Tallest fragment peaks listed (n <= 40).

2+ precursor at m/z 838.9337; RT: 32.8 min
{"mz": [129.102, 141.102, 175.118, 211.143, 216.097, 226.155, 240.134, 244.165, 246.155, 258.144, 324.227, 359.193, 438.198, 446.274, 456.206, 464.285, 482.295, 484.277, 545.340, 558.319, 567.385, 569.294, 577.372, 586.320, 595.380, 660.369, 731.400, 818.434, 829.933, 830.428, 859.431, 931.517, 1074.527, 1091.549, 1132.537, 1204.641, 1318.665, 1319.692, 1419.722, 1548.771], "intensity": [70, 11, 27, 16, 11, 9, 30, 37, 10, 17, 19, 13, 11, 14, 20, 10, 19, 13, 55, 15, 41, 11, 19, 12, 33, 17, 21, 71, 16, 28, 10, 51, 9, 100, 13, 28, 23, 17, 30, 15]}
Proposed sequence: KETNLC(+57.02)LSADVSLAR
Probability: 0.99
Modified residues: carbamidomethylation on C6 | Formula: C69H121N21O25S | Matched intensity: 66% | Bonds covered: 13 of 14 | Protein: Uridine 5'-monophosphate synthase (UMPS, P11172) | Location: 250-264 | Precursor neutral mass: 1675.853 Da | Stretches of unproven order: S12-L13
Peak annotations: 175.12 = y1; 216.10 = int(TN); 240.13 = b2-H2O; 246.16 = y2; 258.14 = b2; 359.19 = b3; 446.27 = y4; 456.21 = b4-NH3; 545.34 = y5; 569.29 = b5-NH3; 586.32 = b5; 660.37 = y6; 731.40 = y7; 818.43 = y8; 829.93 = p-H2O++; 830.43 = p-NH3++; 859.43 = b7; 931.52 = y9; 1074.53 = y10-NH3; 1091.55 = y10; 1132.54 = b10; 1204.64 = y11; 1318.67 = y12; 1419.72 = y13; 1548.77 = y14

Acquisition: organism=Homo sapiens. Sample details: run type: fraction series; strain: MHCC97H; material: cells; health: hepatocellular carcinoma; method: Q Exactive, data-dependent LC-MS/MS. MS/MS fragmentation: HCD.